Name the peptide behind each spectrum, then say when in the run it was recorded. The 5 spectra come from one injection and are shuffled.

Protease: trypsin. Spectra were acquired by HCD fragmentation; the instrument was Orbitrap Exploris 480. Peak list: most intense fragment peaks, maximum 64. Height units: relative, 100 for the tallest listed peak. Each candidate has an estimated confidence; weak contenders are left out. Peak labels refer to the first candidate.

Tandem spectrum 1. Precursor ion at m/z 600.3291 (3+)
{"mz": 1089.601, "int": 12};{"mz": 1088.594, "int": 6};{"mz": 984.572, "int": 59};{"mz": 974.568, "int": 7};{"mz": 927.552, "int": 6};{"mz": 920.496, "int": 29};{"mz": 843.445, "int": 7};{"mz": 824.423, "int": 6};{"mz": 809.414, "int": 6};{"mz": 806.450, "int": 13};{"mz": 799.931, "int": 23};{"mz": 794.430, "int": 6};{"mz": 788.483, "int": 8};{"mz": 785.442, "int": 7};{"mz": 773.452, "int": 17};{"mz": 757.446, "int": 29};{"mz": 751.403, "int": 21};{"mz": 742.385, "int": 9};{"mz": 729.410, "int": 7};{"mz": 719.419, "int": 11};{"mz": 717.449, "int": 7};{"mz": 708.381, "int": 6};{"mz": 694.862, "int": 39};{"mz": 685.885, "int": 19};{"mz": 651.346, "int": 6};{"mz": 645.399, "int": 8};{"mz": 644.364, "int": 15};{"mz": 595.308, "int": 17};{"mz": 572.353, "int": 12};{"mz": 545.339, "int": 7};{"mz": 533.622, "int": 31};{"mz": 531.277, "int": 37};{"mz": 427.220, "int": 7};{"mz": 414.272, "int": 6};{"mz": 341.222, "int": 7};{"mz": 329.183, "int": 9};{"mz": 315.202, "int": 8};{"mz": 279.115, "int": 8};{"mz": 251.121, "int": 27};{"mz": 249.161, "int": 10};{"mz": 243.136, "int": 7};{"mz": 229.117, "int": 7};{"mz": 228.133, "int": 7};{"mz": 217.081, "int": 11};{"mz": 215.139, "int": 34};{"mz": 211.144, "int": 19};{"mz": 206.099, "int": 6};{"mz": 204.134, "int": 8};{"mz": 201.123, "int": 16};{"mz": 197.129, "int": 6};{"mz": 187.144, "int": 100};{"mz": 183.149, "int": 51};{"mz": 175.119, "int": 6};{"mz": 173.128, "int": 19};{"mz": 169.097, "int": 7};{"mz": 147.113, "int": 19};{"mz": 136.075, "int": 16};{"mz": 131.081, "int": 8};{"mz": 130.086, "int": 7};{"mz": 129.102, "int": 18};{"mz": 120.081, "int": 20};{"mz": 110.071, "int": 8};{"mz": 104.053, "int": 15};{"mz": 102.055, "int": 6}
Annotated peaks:
m/z 147.113: y(1) +K
m/z 717.449: y(7)
m/z 788.483: y(8) +A
m/z 651.346: y(12)^2
m/z 694.862: y(13)^2 +S
m/z 751.403: y(14)^2 +L
m/z 799.931: y(15)^2 +P
m/z 533.622: y(15)^3
m/z 843.445: y(16)^2 +S
m/z 201.123: b(2) +IS
m/z 129.102: y(1)-H2O
m/z 130.086: y(1)-NH3
m/z 173.128: a(2)
m/z 110.071: imm(H)
m/z 120.081: imm(F)
Sequence: ISPLSFNDHALSSIGIK
Chance of being right: 99%
Likely interfering peptide: TIGGIIIPDTAK (2+, m/z 599.85): b(2) 215.139, b(4) 329.183, y(5) 531.277, y(6) 644.364, y(7) 757.446, y(9) 927.552, y(10) 984.572
tR = 85.8 min

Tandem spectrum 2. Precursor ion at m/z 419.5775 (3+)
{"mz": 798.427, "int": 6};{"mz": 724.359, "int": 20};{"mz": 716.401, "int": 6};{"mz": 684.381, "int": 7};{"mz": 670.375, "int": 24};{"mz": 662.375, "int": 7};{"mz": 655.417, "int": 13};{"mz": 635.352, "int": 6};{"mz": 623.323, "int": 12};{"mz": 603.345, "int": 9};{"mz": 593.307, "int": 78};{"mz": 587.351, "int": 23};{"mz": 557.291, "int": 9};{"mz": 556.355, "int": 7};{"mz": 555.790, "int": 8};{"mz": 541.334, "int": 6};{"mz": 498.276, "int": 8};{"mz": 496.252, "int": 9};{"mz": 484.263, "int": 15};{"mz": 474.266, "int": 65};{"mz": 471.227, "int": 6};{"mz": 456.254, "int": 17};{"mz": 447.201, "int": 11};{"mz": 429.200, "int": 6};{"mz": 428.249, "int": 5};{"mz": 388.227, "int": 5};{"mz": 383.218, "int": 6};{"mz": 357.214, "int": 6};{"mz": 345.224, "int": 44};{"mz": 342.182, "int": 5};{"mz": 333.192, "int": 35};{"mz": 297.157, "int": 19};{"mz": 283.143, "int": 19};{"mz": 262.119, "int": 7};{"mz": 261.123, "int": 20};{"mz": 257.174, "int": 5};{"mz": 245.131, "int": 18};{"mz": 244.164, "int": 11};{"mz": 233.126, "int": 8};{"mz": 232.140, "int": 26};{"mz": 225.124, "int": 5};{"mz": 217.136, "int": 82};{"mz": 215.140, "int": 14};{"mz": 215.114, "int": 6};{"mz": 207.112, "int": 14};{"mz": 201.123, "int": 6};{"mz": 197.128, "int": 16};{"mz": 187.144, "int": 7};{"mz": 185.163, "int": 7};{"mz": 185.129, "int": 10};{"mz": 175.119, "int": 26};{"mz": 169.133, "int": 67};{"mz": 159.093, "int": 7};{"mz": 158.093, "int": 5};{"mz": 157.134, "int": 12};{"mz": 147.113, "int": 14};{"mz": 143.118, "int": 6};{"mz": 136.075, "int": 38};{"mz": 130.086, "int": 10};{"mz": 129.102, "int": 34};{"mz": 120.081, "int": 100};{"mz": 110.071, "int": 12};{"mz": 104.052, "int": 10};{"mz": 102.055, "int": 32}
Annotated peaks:
m/z 175.119: y(1) +R
m/z 232.140: y(2) +G
m/z 345.224: y(3) +L
m/z 474.266: y(4) +E
m/z 587.351: y(5) +I
m/z 357.214: b(3) +LKD
m/z 541.334: b(5) +IA
m/z 670.375: b(6) +E
m/z 158.093: y(1)-NH3
m/z 215.114: y(2)-NH3
m/z 456.254: y(4)-H2O
m/z 428.249: int(KDIA)
m/z 429.200: int(DIAE)
m/z 102.055: imm(E)
Sequence: LKDIAEIELGR
Chance of being right: 99%
tR = 60.2 min

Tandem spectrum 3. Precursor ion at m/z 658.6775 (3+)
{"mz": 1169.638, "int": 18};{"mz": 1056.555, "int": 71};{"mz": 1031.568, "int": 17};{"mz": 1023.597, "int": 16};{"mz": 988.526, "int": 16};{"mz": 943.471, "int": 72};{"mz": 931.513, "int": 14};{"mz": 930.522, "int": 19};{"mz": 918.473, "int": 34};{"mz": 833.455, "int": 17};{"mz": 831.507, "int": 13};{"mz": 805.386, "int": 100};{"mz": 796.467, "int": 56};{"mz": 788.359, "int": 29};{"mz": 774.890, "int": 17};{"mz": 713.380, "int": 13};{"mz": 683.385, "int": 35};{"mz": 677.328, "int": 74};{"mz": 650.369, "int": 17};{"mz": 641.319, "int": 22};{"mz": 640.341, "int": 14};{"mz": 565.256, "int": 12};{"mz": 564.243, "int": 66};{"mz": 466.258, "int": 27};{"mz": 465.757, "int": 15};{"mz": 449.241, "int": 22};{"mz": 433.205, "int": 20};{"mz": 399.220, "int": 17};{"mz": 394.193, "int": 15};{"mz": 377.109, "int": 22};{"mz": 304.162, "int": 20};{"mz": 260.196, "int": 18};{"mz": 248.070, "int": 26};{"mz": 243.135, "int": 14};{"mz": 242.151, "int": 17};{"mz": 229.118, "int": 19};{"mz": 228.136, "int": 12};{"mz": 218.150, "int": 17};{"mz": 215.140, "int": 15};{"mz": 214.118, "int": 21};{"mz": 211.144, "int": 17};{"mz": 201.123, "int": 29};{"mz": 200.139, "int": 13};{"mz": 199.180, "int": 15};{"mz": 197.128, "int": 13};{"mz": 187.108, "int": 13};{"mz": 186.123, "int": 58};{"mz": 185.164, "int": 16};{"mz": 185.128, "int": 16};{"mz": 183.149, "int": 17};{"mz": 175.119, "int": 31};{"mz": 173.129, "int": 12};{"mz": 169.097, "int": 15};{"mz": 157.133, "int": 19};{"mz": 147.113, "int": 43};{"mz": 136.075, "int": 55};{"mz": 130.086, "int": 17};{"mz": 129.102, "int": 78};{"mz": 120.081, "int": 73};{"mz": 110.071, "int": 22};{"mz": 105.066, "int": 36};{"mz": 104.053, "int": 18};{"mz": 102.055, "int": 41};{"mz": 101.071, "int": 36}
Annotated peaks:
m/z 175.119: y(1) +R
m/z 304.162: y(2) +E
m/z 433.205: y(3) +E
m/z 564.243: y(4) +M
m/z 677.328: y(5) +L
m/z 805.386: y(6) +Q
m/z 918.473: y(7) +I
m/z 713.380: b(6)
m/z 943.471: b(8) +TE
m/z 1056.555: b(9) +L
m/z 1169.638: b(10) +I
m/z 788.359: y(6)-NH3
m/z 394.193: y(6)-H2O^2
m/z 640.341: b(11)-H2O^2
m/z 101.071: imm(Q)
m/z 102.055: imm(E)
m/z 104.053: imm(M)
Sequence: KEVINETELIQLMEER
Chance of being right: 99%
tR = 93.5 min

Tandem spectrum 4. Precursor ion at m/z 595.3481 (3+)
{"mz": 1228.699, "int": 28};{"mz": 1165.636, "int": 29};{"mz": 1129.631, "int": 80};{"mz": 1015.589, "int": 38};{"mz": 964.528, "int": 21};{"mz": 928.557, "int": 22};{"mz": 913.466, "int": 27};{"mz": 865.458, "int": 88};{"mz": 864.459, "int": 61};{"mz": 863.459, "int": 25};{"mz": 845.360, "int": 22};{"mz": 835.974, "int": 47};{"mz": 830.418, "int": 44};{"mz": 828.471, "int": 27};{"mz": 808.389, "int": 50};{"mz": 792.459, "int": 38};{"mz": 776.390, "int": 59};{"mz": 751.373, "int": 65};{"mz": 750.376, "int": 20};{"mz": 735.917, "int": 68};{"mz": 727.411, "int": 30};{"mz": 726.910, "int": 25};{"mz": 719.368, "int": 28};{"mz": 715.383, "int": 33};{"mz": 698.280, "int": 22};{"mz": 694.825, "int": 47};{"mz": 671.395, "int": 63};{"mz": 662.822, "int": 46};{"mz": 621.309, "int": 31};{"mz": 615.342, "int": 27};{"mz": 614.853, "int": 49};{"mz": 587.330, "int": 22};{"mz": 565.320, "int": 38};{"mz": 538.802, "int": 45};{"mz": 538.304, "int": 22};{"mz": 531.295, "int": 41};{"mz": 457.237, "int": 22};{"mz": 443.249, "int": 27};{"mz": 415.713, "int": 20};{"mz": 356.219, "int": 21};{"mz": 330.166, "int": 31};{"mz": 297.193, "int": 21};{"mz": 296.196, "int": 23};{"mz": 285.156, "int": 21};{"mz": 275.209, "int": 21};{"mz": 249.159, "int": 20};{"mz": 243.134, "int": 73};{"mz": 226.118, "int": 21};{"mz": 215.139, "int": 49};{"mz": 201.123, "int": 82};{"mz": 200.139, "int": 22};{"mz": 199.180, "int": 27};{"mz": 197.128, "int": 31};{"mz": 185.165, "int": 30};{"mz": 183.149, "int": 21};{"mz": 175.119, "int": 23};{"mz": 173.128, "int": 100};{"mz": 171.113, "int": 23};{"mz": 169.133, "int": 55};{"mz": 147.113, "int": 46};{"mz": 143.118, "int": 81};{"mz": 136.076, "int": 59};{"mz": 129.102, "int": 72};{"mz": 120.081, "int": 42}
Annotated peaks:
m/z 147.113: y(1) +K
m/z 275.209: y(2) +K
m/z 928.557: y(8)
m/z 1015.589: y(9) +S
m/z 1129.631: y(10) +N
m/z 565.320: y(10)^2
m/z 1228.699: y(11) +V
m/z 614.853: y(11)^2
m/z 671.395: y(12)^2 +L
m/z 735.917: y(13)^2 +E
m/z 792.459: y(14)^2 +I
m/z 835.974: y(15)^2 +S
m/z 201.123: b(2) +LS
m/z 443.249: b(4) +IE
m/z 129.102: y(1)-H2O
m/z 726.910: y(13)-H2O^2
m/z 296.196: b(3)-H2O
m/z 173.128: a(2)
m/z 330.166: int(SIE)
m/z 356.219: int(IEL)
m/z 727.411: y(13)-H2O^2 M+1
Sequence: LSIELVNSNAQNLLKK
Chance of being right: 99%
Likely interfering peptide: HDANIM[+15.9949]FLIQQANVR (3+, m/z 595.97): y(1) 175.119, y(5) 587.330, y(6) 715.383, y(7) 828.471, b(7) 845.360
tR = 74.0 min

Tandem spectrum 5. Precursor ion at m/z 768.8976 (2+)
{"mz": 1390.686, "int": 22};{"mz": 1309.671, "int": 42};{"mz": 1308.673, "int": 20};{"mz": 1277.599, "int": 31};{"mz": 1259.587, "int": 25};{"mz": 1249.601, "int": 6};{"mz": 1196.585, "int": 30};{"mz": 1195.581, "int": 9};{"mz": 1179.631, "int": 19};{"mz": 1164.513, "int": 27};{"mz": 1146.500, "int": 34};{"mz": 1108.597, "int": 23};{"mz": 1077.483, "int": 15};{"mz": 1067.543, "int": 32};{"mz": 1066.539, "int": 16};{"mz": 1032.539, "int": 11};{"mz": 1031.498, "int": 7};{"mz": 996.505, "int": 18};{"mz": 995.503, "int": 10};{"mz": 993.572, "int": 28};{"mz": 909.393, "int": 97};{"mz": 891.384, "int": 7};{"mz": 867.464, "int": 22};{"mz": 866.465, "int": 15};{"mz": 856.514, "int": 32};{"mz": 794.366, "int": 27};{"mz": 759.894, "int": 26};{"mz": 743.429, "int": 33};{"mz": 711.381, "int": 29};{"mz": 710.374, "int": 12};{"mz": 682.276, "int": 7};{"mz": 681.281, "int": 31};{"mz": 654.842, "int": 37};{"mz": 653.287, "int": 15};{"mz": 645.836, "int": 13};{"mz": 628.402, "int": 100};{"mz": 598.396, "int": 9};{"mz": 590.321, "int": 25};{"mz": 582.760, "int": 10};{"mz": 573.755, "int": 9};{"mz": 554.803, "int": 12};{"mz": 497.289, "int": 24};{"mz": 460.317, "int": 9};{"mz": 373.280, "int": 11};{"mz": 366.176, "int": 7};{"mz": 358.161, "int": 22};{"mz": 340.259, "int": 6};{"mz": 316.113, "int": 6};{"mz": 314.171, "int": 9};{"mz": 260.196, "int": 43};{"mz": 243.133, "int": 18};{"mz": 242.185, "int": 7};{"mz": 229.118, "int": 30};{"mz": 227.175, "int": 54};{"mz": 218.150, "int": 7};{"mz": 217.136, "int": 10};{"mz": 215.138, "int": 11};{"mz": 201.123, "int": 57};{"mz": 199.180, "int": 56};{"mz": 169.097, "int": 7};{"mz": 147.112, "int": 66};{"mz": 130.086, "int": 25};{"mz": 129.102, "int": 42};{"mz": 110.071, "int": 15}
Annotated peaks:
m/z 147.112: y(1) +K
m/z 260.196: y(2) +L
m/z 373.280: y(3) +L
m/z 460.317: y(4) +S
m/z 628.402: y(6) +PA
m/z 743.429: y(7) +D
m/z 856.514: y(8) +L
m/z 993.572: y(9) +H
m/z 497.289: y(9)^2
m/z 1108.597: y(10) +D
m/z 554.803: y(10)^2
m/z 1179.631: y(11) +A
m/z 590.321: y(11)^2
m/z 1308.673: y(12) +E
m/z 654.842: y(12)^2
m/z 711.381: y(13)^2 +I
m/z 229.118: b(2) +DI
m/z 358.161: b(3) +E
m/z 681.281: b(6) +ADH
m/z 794.366: b(7) +L
m/z 909.393: b(8) +D
m/z 1077.483: b(10) +PA
m/z 1164.513: b(11) +S
m/z 582.760: b(11)^2
m/z 1277.599: b(12) +L
m/z 1390.686: b(13) +L
m/z 129.102: y(1)-H2O
m/z 130.086: y(1)-NH3
m/z 242.185: y(2)-H2O
m/z 645.836: y(12)-H2O^2
m/z 891.384: b(8)-H2O
m/z 1146.500: b(11)-H2O
m/z 573.755: b(11)-H2O^2
m/z 1259.587: b(12)-H2O
m/z 201.123: a(2)
m/z 653.287: a(6)
m/z 1249.601: a(12)
m/z 759.894: p-H2O^2
m/z 169.097: int(PA)
m/z 215.138: int(IE-CO)
m/z 243.133: int(IE)
m/z 314.171: int(IEA)
m/z 316.113: int(EAD)
m/z 366.176: int(DHL)
m/z 110.071: imm(H)
Sequence: DIEADHLDPASLLK
Chance of being right: 99%
Likely interfering peptide: IIIEAEGVSYEIAK (2+, m/z 767.92): y(2) 218.150, b(2) 227.175, b(3) 340.259, y(6) 710.374, y(8) 866.465, y(9) 995.503, y(10) 1066.539, y(11) 1195.581
tR = 83.8 min